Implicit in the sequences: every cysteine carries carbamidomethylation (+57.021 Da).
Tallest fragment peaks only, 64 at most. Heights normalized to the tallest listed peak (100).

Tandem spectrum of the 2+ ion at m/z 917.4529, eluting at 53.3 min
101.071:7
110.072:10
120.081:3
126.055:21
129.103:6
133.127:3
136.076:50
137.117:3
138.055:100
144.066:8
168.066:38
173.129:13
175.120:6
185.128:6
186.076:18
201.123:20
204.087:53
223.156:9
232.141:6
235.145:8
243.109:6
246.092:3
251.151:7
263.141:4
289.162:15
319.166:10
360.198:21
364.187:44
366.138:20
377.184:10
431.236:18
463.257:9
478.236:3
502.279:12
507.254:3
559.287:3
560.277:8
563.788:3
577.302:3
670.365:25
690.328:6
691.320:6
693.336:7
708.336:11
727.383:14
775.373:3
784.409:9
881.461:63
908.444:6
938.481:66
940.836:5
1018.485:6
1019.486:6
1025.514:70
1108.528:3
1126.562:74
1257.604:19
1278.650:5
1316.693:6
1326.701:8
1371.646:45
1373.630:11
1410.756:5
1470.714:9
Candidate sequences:
1. SLYVNMTSGPGGPAAAAGGR (99%)
Formula: C77H124N24O26S
Precursor error: +4.0 ppm
Matched intensity: 63%
Bond coverage: 17 of 19
Measured neutral mass: 1832.891 Da
Assignments: 175.12 -> y1 | 232.14 -> y2 | 289.16 -> y3 | 360.20 -> y4 | 431.24 -> y5 | 502.28 -> y6 | 670.37 -> y8 | 727.38 -> y9 | 784.41 -> y10 | 881.46 -> y11 | 938.48 -> y12 | 1025.51 -> y13 | 1126.56 -> y14 | 563.79 -> y14^2 | 1257.60 -> y15 | 1371.65 -> y16 | 1470.71 -> y17 | 201.12 -> b2 | 364.19 -> b3 | 463.26 -> b4 | 577.30 -> b5 | 708.34 -> b6 | 559.29 -> b5-H2O | 560.28 -> b5-NH3 | 690.33 -> b6-H2O | 691.32 -> b6-NH3 | 173.13 -> a2 | 908.44 -> precursor-H2O^2 | 235.15 -> internal YV-CO | 246.09 -> internal NM | 263.14 -> internal YV | 377.18 -> internal YVN | 136.08 -> imm. Y

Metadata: The sample was sourced from Homo sapiens. The sample: extract: whole proteome; method: triplex SILAC (light/medium/heavy), basic reversed-phase fractionation, Q Exactive; silac mix: light DMSO, medium lenalidomide 1 uM, heavy lenalidomide 10 uM; fraction: 08. Proteolytic enzyme: trypsin. Fragment ions were generated by HCD.